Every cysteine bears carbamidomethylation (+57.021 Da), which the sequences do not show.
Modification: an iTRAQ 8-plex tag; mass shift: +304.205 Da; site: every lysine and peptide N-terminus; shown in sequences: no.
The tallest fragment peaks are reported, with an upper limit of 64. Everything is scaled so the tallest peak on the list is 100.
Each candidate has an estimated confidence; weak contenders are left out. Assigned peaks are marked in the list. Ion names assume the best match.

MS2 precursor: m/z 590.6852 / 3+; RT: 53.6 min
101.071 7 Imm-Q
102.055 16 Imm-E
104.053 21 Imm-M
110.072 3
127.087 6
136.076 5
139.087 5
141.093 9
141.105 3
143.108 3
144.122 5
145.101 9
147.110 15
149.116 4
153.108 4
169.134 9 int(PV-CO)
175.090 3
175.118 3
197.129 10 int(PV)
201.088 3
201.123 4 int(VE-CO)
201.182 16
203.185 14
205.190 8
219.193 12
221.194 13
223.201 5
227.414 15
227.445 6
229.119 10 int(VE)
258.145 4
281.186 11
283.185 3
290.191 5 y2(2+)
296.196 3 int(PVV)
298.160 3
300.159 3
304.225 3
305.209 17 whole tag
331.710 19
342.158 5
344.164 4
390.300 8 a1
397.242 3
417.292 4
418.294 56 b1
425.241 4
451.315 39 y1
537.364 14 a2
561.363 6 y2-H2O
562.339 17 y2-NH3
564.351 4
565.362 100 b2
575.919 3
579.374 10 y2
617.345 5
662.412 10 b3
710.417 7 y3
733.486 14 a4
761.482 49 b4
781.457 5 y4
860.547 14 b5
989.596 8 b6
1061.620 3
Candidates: {"LFPVVEAMQK": "firm, 99%"}
Mods: only the fixed ones
Formula: C68[13C]14H136N18[15N]2O20S
Theoretical neutral mass: 1769.0371 Da
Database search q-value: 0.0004
Residues the ladder does not order: none

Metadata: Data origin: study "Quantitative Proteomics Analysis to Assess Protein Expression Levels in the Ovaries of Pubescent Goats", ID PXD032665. organism=Capra hircus. Recorded for this sample: strain: Anhui white goat; material: ovary; itraq mix: prepubertal and pubertal ovaries. Enzyme: trypsin. Tandem mass spectra were obtained on Q Exactive HF.